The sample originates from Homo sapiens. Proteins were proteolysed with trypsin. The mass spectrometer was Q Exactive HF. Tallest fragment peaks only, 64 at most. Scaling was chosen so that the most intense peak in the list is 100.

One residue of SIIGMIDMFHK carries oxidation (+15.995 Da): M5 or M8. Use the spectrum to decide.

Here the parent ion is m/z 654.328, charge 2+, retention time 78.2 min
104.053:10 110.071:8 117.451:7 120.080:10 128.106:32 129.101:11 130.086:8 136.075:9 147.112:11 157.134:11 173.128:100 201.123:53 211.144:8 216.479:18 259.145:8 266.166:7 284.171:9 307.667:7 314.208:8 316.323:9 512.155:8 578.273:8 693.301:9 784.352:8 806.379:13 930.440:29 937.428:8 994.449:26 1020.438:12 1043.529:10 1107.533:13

When tested against y4 at 578.273, y5 at 693.301 and y6 at 806.379, the placement at M8 holds and the placement at M5 does not. site: M8 | peptide: SIIGMIDM[Oxidation]FHK.

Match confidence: near certain
Peak annotations:
173.13,a2
201.12,b2
994.45,y8
1107.53,y9
806.38,y6
147.11,y1
129.10,y1-H2O
104.05,immonium M
120.08,immonium F
1043.53,y9-CH4SO
693.30,y5
284.17,y2
110.07,immonium H
130.09,y1-NH3
578.27,y4
937.43,y7
314.21,b3